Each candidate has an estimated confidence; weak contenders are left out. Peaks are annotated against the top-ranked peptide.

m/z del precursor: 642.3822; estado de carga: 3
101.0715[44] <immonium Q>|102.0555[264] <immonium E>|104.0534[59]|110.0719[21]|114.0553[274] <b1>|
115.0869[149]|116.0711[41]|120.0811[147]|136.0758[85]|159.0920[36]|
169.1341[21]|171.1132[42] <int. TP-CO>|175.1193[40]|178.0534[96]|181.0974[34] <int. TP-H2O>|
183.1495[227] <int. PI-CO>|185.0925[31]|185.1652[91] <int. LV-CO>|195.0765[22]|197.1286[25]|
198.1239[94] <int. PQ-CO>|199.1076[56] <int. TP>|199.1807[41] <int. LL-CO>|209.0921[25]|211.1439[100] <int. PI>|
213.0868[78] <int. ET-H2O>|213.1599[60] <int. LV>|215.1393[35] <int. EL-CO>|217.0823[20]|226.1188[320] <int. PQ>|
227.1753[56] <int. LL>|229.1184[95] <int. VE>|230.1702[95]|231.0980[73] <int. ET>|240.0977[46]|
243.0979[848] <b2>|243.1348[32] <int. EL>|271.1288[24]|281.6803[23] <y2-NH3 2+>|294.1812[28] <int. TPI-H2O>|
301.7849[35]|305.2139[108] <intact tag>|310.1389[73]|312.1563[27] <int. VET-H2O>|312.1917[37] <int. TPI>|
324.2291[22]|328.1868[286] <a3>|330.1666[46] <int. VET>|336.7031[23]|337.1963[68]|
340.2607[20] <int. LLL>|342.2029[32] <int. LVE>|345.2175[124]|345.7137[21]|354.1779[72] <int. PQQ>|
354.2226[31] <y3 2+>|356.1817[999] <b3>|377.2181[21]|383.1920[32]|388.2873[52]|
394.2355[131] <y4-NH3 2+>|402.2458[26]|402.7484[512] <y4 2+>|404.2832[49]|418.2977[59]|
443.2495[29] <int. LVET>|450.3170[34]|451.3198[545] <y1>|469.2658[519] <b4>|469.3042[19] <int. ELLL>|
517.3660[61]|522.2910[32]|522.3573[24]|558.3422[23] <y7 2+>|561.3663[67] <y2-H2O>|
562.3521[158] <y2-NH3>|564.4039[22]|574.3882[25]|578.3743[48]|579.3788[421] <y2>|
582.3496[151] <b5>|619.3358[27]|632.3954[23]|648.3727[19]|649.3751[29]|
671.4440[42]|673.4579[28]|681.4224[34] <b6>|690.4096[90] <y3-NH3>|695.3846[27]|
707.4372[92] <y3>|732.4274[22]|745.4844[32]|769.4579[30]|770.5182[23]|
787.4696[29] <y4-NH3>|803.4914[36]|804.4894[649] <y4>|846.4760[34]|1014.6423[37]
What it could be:
- [Acetyl]-AELLLVETPIPQQK[TMTpro] - 0.99
Mods: acetylation on the N-terminus and a TMTpro tag on K14 | Monoisotopic mass: 1924.1206 Da | Mass error: +2.2 ppm | Bond coverage: 11 of 13 | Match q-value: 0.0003 | Protein match: Clavaminate synthase-like protein At3g21360 (At3g21360, Q9LIG0) | Position in protein: 2-15 | Protein's organism: Arabidopsis thaliana | Residues the ladder does not order: T8-I10

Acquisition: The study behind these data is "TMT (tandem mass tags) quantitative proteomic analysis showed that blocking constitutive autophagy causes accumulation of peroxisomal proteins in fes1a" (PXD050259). The sample analysed here came from Arabidopsis thaliana. Experimental condition: material: seedlings; medium: MS solid medium. Proteins were proteolysed with trypsin. Peptides were fragmented with HCD and the spectra were recorded on Q Exactive HF.